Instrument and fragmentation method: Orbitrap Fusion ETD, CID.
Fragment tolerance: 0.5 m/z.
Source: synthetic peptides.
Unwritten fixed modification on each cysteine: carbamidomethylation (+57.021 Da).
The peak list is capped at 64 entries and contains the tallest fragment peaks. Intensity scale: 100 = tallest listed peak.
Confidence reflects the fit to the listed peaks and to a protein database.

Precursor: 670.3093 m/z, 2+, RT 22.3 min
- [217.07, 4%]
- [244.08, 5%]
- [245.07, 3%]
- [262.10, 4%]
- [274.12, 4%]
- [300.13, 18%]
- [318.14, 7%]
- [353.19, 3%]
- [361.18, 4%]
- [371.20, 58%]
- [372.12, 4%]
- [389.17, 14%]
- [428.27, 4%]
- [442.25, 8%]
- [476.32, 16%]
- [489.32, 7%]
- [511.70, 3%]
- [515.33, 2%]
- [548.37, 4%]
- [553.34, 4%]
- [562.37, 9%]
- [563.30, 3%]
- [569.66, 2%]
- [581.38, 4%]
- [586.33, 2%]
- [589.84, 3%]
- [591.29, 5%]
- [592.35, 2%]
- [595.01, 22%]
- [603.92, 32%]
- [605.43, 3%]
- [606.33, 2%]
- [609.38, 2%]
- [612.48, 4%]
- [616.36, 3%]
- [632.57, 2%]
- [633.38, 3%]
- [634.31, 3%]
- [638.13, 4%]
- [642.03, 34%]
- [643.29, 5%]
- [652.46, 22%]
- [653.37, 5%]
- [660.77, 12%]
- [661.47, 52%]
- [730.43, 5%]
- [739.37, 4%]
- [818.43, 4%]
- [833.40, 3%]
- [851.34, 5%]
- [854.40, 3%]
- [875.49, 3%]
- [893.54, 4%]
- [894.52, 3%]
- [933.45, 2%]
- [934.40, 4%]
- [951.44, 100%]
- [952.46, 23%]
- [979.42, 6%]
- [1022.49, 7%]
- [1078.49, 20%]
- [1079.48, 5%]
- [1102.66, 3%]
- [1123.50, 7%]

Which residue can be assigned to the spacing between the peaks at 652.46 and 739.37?
Here the gap is 86.91, a match for serine (S) with its residue mass of 87.03.

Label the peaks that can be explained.
b2+	217.07
y2-H2O+	244.08
y2+	262.10
b3-H2O+	300.13
b3+	318.14
b4-H2O+	371.20
b4-H2O+ isotope	372.12
b4+	389.17
y8++	476.32
y4+	489.32
y9++	511.70
y10++	562.37
b11-H2O++	595.01
b11++	603.92
y5+	652.46
y5+ isotope	653.37
precursor-H2O++	661.47
y6+	739.37
b8-H2O+	833.40
b8+	851.34
y7+	854.40
y8-H2O+	933.45
y8-NH3+	934.40
y8+	951.44
y8+ isotope	952.46
b9+	979.42
y9+	1022.49
b10+	1078.49
b10+ isotope	1079.48
y10+	1123.50

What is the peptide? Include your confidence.
SETAPDSYKVQD, probability 0.99

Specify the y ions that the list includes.
y2, y4, y5, y6, y7, y8, y9 and y10.